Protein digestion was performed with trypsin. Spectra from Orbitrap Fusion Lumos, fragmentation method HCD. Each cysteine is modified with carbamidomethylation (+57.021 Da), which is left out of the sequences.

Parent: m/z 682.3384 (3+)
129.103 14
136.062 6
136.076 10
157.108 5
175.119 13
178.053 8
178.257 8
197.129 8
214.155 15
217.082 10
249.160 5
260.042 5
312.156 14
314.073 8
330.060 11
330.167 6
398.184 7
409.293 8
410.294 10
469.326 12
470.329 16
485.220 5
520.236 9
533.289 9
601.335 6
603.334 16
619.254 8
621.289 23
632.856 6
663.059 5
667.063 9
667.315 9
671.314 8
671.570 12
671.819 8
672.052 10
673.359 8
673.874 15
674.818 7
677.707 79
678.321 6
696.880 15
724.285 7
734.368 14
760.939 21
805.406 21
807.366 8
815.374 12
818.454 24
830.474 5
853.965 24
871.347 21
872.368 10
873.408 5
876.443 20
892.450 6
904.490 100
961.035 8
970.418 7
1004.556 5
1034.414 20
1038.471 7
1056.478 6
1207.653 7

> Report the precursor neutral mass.
The value is 2043.993 Da, the product of (m/z − 1.00728) and 3.

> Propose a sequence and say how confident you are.
1. KCSNEPVGPSIAALTSEER (confidence 0.99)

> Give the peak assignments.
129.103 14 ?
136.062 6 ?
136.076 10 ?
157.108 5 y1-H2O
175.119 13 y1
178.053 8 ?
178.257 8 ?
197.129 8 ?
214.155 15 ?
217.082 10 ?
249.160 5 ?
260.042 5 ?
312.156 14 ?
314.073 8 ?
330.060 11 ?
330.167 6 ?
398.184 7 ?
409.293 8 ?
410.294 10 ?
469.326 12 ?
470.329 16 ?
485.220 5 ?
520.236 9 y4
533.289 9 ?
601.335 6 ?
603.334 16 ?
619.254 8 b5
621.289 23 y5
632.856 6 ?
663.059 5 ?
667.063 9 ?
667.315 9 ?
671.314 8 ?
671.570 12 ?
671.819 8 ?
672.052 10 ?
673.359 8 ?
673.874 15 ?
674.818 7 ?
677.707 79 ?
678.321 6 ?
696.880 15 ?
724.285 7 ?
734.368 14 y6
760.939 21 ?
805.406 21 y7
807.366 8 ?
815.374 12 b7
818.454 24 ?
830.474 5 ?
853.965 24 ?
871.347 21 ?
872.368 10 ?
873.408 5 ?
876.443 20 y8
892.450 6 ?
904.490 100 ?
961.035 8 ?
970.418 7 ?
1004.556 5 ?
1034.414 20 ?
1038.471 7 b10-H2O
1056.478 6 b10
1207.653 7 ?